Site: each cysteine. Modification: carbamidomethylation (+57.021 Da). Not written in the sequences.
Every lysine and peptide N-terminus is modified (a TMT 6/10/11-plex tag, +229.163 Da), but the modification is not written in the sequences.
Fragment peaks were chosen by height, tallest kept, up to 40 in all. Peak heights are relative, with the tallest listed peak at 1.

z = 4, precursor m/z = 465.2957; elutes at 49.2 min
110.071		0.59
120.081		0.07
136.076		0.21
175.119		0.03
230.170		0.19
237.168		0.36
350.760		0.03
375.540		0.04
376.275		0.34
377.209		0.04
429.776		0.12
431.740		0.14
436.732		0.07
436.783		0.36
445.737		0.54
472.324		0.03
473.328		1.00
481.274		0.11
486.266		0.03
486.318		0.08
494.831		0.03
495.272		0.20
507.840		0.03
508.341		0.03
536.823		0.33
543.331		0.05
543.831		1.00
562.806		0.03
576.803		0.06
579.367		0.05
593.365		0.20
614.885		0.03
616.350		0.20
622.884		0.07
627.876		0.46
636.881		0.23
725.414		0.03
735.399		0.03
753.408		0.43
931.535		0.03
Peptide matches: {"LKGDVDVSLPK": "98%"}
Elemental formula: C76[13C]12H151N16[15N]3O23; Calculated mass: 1857.1544 Da; Precursor mass error: -0.4 ppm; Matched intensity: 54%; Protein: AHNAK nucleoprotein (Ahnak, E9Q616)
Fragment assignments:
110.071		0.59 "unassigned"
120.081		0.07 "unassigned"
136.076		0.21 "unassigned"
175.119		0.03 "unassigned"
230.170		0.19 "tag ion"
237.168		0.36 "y2^2"
350.760		0.03 "b2^2"
375.540		0.04 "unassigned"
376.275		0.34 "y1"
377.209		0.04 "unassigned"
429.776		0.12 "unassigned"
431.740		0.14 "unassigned"
436.732		0.07 "unassigned"
436.783		0.36 "b4^2"
445.737		0.54 "unassigned"
472.324		0.03 "unassigned"
473.328		1.00 "y2"
481.274		0.11 "unassigned"
486.266		0.03 "unassigned"
486.318		0.08 "b5^2"
494.831		0.03 "unassigned"
495.272		0.20 "unassigned"
507.840		0.03 "unassigned"
508.341		0.03 "unassigned"
536.823		0.33 "unassigned"
543.331		0.05 "unassigned"
543.831		1.00 "b6^2"
562.806		0.03 "unassigned"
576.803		0.06 "unassigned"
579.367		0.05 "unassigned"
593.365		0.20 "b7^2"
614.885		0.03 "unassigned"
616.350		0.20 "unassigned"
622.884		0.07 "unassigned"
627.876		0.46 "b8-18^2"
636.881		0.23 "b8^2"
725.414		0.03 "unassigned"
735.399		0.03 "unassigned"
753.408		0.43 "unassigned"
931.535		0.03 "unassigned"

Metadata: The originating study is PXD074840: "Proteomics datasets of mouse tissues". Organism(s): Mus musculus. Digest: trypsin. The instrument in this experiment was Orbitrap Exploris 240; ions were fragmented by HCD.